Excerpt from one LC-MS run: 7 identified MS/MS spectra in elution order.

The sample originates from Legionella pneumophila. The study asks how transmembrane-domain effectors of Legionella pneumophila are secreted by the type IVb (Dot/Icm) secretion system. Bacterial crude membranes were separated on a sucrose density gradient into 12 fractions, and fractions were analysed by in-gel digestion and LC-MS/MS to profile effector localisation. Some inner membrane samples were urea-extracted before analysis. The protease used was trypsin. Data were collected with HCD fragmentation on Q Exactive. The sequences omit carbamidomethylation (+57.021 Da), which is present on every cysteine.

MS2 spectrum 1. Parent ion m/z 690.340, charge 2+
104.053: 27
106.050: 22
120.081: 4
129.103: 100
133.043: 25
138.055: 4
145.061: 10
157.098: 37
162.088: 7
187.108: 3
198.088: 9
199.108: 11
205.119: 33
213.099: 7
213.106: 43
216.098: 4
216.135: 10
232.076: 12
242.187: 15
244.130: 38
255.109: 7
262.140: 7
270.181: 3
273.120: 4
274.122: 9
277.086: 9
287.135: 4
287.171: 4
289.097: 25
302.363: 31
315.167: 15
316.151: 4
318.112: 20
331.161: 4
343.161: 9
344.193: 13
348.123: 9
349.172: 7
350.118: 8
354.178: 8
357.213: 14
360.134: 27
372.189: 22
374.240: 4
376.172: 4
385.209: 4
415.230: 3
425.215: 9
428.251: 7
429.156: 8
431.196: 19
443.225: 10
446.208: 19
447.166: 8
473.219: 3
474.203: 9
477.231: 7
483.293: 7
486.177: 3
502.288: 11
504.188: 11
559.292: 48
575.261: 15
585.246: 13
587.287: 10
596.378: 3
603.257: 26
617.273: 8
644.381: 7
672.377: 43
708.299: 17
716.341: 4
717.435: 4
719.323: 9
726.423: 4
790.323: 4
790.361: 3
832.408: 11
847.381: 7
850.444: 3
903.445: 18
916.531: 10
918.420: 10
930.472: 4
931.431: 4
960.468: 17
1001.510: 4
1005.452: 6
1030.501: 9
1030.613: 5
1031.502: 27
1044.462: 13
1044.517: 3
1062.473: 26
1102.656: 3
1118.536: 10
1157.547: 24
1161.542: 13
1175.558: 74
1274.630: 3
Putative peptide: IKDAMICAGASGVS
Assignment confidence: confident
From protein: Chymotrypsinogen A (P00766) | Specificity: one end was not made by the enzyme
Marked peaks: 106.050 y(1); 205.119 y(2); 262.140 y(3); 349.172 y(4); 477.231 y(6); 708.299 y(8); 242.187 b(2); 357.213 b(3); 428.251 b(4); 559.292 b(5); 672.377 b(6); 832.408 b(7); 903.445 b(8); 960.468 b(9); 1031.502 b(10); 1118.536 b(11); 1175.558 b(12); 1274.630 b(13); 187.108 y(2)-H2O; 244.130 y(3)-H2O; 331.161 y(4)-H2O; 1005.452 y(11)-H2O; 443.225 b(8)-H2O^2+; 1157.547 b(12)-H2O; 644.381 a(6); 198.088 internal GAS-H2O; 216.098 internal GAS; 273.120 internal GASG; 287.135 internal AGAS; 289.097 internal CAG; 315.167 internal KDA; 318.112 internal DAM; 360.134 internal CAGA; 431.196 internal DAMI; 446.208 internal KDAM; 104.053 imm. M; 133.043 imm. C(cam)

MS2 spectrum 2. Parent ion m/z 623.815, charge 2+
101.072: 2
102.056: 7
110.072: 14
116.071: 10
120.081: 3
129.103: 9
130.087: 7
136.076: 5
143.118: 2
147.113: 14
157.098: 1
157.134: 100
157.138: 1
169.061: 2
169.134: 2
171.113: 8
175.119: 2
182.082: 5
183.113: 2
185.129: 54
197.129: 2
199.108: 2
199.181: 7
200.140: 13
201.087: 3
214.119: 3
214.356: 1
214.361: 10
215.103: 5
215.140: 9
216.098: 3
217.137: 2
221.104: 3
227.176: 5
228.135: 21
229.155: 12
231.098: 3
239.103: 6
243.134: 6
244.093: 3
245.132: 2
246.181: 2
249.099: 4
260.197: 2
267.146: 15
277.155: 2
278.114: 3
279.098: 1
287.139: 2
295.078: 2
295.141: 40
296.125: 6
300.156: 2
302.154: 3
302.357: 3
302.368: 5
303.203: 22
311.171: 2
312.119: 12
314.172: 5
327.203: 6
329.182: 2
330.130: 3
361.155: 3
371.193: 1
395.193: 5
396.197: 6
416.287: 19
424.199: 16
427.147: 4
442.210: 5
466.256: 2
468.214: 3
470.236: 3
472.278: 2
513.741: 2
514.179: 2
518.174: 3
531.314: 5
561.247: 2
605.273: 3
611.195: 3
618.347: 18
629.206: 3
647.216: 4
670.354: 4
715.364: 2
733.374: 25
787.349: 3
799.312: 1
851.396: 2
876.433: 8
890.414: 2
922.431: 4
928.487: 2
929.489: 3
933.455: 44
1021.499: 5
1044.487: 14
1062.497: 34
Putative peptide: ALEGE(me)DSDIGVK
Assignment confidence: fairly confident
From protein: Elongation factor Tu (tuf1, Q5ZYP5)
Marked peaks: 147.113 y(1); 246.181 y(2); 303.203 y(3); 416.287 y(4); 531.314 y(5); 618.347 y(6); 733.374 y(7); 876.433 y(8); 933.455 y(9); 1062.497 y(10); 185.129 b(2); 314.172 b(3); 371.193 b(4); 129.103 y(1)-H2O; 130.087 y(1)-NH3; 229.155 y(2)-NH3; 715.364 y(7)-H2O; 1044.487 y(10)-H2O; 157.134 a(2); 143.118 internal IG-CO; 157.098 internal GV; 171.113 internal IG; 201.087 internal GE(me); 215.140 internal LE-CO; 243.134 internal LE; 300.156 internal LEG; 312.119 internal EGE(me)-H2O; 330.130 internal EGE(me); 102.056 imm. E

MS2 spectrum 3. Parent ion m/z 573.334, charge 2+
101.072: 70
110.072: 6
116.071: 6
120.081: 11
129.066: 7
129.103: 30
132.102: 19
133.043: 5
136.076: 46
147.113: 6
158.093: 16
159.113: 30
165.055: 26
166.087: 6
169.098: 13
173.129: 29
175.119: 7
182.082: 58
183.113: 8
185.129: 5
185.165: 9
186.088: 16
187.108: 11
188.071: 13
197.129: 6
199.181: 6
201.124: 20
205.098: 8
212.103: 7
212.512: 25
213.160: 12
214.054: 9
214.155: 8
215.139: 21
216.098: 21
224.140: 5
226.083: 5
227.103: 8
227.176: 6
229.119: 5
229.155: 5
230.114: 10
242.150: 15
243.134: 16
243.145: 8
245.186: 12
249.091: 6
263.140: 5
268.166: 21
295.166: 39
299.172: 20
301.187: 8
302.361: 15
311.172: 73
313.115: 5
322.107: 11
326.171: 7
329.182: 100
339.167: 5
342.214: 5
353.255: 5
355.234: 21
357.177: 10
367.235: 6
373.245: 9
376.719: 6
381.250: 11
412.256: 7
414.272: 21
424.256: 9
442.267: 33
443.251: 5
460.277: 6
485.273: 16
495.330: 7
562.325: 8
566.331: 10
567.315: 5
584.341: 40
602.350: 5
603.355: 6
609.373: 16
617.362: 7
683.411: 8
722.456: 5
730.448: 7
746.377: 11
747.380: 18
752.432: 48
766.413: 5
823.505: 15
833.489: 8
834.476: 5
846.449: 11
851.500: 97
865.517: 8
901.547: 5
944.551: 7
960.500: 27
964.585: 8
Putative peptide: LENKVPAVIY
Assignment confidence: confident
From protein: Large ribosomal subunit protein bL25 (rplY, Q5ZS67) | Specificity: one end was not made by the enzyme
Marked peaks: 182.082 y(1); 295.166 y(2); 562.325 y(5); 243.134 b(2); 357.177 b(3); 485.273 b(4); 584.341 b(5); 752.432 b(7); 376.719 b(7)^2+; 851.500 b(8); 964.585 b(9); 339.167 b(3)-H2O; 566.331 b(5)-H2O; 567.315 b(5)-NH3; 833.489 b(8)-H2O; 834.476 b(8)-NH3; 215.139 a(2); 329.182 a(3); 823.505 a(8); 268.166 internal VPA; 342.214 internal NKV; 367.235 internal VPAV; 381.250 internal PAVI; 136.076 imm. Y

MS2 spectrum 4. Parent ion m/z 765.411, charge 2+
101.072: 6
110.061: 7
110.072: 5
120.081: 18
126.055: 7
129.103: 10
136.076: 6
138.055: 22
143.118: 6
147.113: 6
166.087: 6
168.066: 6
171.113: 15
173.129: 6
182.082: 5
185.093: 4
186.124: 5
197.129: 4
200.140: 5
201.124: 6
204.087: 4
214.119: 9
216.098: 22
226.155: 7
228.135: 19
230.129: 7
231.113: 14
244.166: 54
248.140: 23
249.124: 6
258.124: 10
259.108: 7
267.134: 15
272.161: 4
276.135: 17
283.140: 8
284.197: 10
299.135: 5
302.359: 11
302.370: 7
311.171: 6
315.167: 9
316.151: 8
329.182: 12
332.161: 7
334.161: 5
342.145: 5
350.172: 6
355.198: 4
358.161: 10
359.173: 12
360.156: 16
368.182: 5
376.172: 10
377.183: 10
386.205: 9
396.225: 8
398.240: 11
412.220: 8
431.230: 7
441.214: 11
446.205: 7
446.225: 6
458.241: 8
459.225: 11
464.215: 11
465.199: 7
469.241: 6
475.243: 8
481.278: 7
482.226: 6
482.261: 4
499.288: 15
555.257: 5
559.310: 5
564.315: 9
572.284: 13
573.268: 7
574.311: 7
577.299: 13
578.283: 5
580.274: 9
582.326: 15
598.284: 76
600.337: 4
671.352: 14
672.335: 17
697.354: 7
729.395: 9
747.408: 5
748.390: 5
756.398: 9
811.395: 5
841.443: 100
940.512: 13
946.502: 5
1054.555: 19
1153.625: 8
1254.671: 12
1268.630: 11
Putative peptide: QFTVNVPGQLSDPK
Assignment confidence: fairly confident
Specificity: one end was not made by the enzyme
Marked peaks: 147.113 y(1); 244.166 y(2); 446.225 y(4); 559.310 y(5); 841.443 y(8); 940.512 y(9); 1054.555 y(10); 1153.625 y(11); 1254.671 y(12); 276.135 b(2); 377.183 b(3); 129.103 y(1)-H2O; 226.155 y(2)-H2O; 412.220 y(8)-H2O^2+; 258.124 b(2)-H2O; 259.108 b(2)-NH3; 359.173 b(3)-H2O; 360.156 b(3)-NH3; 458.241 b(4)-H2O; 459.225 b(4)-NH3; 572.284 b(5)-H2O; 573.268 b(5)-NH3; 671.352 b(6)-H2O; 672.335 b(6)-NH3; 1268.630 b(12)-H2O; 101.072 a(1); 248.140 a(2); 756.398 precursor-H2O^2+; 173.129 internal TV-CO; 186.124 internal VN-CO; 197.129 internal VP; 201.124 internal TV; 214.119 internal VN; 231.113 internal FT-H2O; 249.124 internal FT; 283.140 internal PGQ; 311.171 internal NVP; 315.167 internal TVN; 316.151 internal LSD; 329.182 internal QLS; 386.205 internal GQLS; 396.225 internal PGQL; 598.284 internal PGQLSD; 120.081 imm. F

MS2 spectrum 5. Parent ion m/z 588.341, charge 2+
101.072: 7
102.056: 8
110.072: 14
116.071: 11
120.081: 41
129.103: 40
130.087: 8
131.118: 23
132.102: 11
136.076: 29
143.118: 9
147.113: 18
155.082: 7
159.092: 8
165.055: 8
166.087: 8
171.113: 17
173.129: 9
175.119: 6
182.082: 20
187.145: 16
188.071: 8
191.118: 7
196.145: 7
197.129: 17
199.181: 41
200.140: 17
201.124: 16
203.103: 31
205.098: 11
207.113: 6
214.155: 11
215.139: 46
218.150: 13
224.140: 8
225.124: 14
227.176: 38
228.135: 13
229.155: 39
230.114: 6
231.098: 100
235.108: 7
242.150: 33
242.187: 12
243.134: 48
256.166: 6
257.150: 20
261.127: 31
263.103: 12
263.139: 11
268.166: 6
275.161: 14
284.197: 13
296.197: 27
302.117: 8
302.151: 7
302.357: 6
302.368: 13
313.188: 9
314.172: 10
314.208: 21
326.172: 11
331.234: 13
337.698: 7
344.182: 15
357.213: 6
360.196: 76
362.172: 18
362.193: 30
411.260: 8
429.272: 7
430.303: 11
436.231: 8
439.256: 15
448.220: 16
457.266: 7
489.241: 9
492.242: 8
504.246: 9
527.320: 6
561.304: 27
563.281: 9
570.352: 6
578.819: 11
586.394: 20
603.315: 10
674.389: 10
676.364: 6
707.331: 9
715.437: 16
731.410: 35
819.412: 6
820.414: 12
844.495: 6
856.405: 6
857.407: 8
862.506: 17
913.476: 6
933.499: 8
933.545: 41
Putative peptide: LQ(deam)AFEGVVIAK
Assignment confidence: fairly confident
Close rivals: LQAFEGVVIAK isolated at M+1 (doubtful)
From protein: Large ribosomal subunit protein bL19 (rplS, Q5ZYH7)
Marked peaks, assuming the first: 147.113 y(1); 218.150 y(2); 331.234 y(3); 430.303 y(4); 586.394 y(6); 715.437 y(7); 862.506 y(8); 933.545 y(9); 243.134 b(2); 314.172 b(3); 129.103 y(1)-H2O; 130.087 y(1)-NH3; 200.140 y(2)-H2O; 201.124 y(2)-NH3; 314.208 y(3)-NH3; 844.495 y(8)-H2O; 225.124 b(2)-H2O; 215.139 a(2); 256.166 internal GVV; 284.197 internal VIA; 102.056 imm. E; 120.081 imm. F

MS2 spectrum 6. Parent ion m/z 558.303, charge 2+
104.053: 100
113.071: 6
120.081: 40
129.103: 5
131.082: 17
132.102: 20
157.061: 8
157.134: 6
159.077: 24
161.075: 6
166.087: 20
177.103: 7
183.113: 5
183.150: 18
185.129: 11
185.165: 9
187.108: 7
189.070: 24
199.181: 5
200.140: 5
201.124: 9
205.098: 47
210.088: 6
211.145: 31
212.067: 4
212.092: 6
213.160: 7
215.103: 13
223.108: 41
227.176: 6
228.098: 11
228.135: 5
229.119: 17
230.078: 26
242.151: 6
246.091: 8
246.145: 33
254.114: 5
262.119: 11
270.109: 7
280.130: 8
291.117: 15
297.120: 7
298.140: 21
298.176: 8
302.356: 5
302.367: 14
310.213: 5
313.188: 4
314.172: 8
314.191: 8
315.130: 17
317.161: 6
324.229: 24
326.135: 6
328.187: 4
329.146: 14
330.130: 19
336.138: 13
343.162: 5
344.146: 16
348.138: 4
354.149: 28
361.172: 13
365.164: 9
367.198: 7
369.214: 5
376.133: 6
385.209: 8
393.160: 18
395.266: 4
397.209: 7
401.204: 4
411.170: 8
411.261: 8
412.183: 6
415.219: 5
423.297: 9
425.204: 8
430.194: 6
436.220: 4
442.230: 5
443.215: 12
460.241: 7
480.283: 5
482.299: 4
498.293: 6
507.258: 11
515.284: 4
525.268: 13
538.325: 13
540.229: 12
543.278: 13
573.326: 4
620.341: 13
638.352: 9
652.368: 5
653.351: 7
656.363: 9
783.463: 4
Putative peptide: ASSSPIIVDNL
Assignment confidence: confident
From protein: Outer membrane protein assembly factor BamB (bamB, A0AAN5PFP1) | Specificity: one end was not made by the enzyme
Marked peaks: 132.102 y(1); 246.145 y(2); 361.172 y(3); 460.241 y(4); 573.326 y(5); 783.463 y(7); 159.077 b(2); 430.194 b(5); 543.278 b(6); 656.363 b(7); 228.135 y(2)-H2O; 229.119 y(2)-NH3; 343.162 y(3)-H2O; 344.146 y(3)-NH3; 442.230 y(4)-H2O; 443.215 y(4)-NH3; 228.098 b(3)-H2O; 315.130 b(4)-H2O; 412.183 b(5)-H2O; 525.268 b(6)-H2O; 638.352 b(7)-H2O; 131.082 a(2); 515.284 a(6); 298.176 internal SPI; 324.229 internal PII; 328.187 internal IVD; 329.146 internal VDN; 385.209 internal SSPI; 411.261 internal SPII; 423.297 internal PIIV; 538.325 internal PIIVD; 652.368 internal PIIVDN

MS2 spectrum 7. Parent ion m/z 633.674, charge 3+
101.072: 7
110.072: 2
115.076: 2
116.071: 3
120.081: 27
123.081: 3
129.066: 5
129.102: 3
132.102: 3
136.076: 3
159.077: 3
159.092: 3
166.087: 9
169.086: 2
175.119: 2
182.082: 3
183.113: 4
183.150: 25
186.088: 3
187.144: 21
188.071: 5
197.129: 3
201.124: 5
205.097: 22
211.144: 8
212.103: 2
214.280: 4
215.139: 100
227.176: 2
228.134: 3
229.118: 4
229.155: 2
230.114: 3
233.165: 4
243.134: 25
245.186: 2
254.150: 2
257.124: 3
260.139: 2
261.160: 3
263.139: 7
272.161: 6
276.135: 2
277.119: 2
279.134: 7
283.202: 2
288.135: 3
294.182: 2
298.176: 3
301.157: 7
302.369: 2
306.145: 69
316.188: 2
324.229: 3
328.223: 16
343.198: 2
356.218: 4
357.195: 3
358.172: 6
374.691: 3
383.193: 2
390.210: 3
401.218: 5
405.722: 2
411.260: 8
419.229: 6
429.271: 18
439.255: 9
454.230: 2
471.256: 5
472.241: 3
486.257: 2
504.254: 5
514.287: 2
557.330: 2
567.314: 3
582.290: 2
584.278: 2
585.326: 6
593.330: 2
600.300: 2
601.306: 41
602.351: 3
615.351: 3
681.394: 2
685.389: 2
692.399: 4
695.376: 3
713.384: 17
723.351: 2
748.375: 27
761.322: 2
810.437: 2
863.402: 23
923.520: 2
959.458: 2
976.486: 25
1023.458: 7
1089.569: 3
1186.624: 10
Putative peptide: VE(me)ITGAQPILDFPNTGGR
Assignment confidence: fairly confident
From protein: Lpg1974 family pore-forming outer membrane protein (O6C86_10850, A0AAP3HGA8)
Marked peaks: 175.119 y(1); 390.210 y(4); 504.254 y(5); 601.306 y(6); 301.157 y(6)^2+; 748.375 y(7); 374.691 y(7)^2+; 863.402 y(8); 976.486 y(9); 1089.569 y(10); 1186.624 y(11); 243.134 b(2); 356.218 b(3); 514.287 b(5); 585.326 b(6); 713.384 b(7); 810.437 b(8); 923.520 b(9); 584.278 y(6)-NH3; 959.458 y(9)-NH3; 439.255 b(4)-H2O; 567.314 b(6)-H2O; 695.376 b(7)-H2O; 215.139 a(2); 328.223 a(3); 557.330 a(6); 685.389 a(7); 129.066 internal GA; 159.077 internal TG; 183.150 internal PI-CO; 201.124 internal LD-CO; 211.144 internal PI; 212.103 internal PN; 227.176 internal IL; 229.118 internal LD; 230.114 internal TGA; 254.150 internal ITG-H2O; 257.124 internal GAQ; 272.161 internal ITG; 324.229 internal PIL; 343.198 internal ITGA; 358.172 internal TGAQ; 101.072 imm. Q; 120.081 imm. F